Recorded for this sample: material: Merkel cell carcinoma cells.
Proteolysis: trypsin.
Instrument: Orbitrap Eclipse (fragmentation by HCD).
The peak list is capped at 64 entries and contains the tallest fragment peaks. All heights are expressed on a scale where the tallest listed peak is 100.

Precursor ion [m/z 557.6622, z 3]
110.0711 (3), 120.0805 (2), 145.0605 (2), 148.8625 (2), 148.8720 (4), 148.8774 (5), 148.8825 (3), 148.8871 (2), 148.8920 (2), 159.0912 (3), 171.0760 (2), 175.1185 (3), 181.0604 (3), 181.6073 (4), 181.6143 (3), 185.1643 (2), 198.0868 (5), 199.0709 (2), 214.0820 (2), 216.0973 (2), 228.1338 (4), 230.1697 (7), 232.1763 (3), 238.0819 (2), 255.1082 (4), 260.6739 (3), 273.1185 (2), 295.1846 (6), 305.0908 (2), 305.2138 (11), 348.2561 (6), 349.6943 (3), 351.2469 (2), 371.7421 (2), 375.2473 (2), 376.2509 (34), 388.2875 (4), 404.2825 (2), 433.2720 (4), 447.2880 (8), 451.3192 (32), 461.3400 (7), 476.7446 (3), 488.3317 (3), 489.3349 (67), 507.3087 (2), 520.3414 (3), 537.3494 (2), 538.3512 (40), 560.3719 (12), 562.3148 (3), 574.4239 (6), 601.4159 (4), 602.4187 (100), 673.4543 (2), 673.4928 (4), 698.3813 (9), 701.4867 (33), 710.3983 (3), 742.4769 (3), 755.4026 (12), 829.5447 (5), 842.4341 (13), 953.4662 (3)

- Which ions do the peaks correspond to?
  {"y1": 451.3192, "y2": 538.3512, "y3": 698.3813, "y3^2": 349.6943, "y4": 755.4026, "y5": 842.4341, "b1": 376.2509, "b2": 489.3349, "b3": 602.4187, "b4": 701.4867, "b5": 829.5447, "y2-H2O": 520.3414, "y2-H2O^2": 260.6739, "y6-NH3": 953.4662, "y6-H2O^2": 476.7446, "a1": 348.2561, "a2": 461.3400, "a3": 574.4239, "a4": 673.4928, "SG internal": 145.0605, "QS-H2O internal": 198.0868, "QS internal": 216.0973, "VQ internal": 228.1338, "QSG-H2O internal": 255.1082, "QSG internal": 273.1185, "SGC[+57.0215] internal": 305.0908, "intact tag": 305.2138}

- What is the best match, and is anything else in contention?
  [+304.2071]-AILVQSGC[+57.0215]SK[+304.2071], probability 99%

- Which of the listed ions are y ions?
  y1, y2, y3, y4 and y5.

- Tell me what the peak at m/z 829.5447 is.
  m/z 829.5447 is due to b5, that is, the first 5 residues (AILVQ), charge 1+.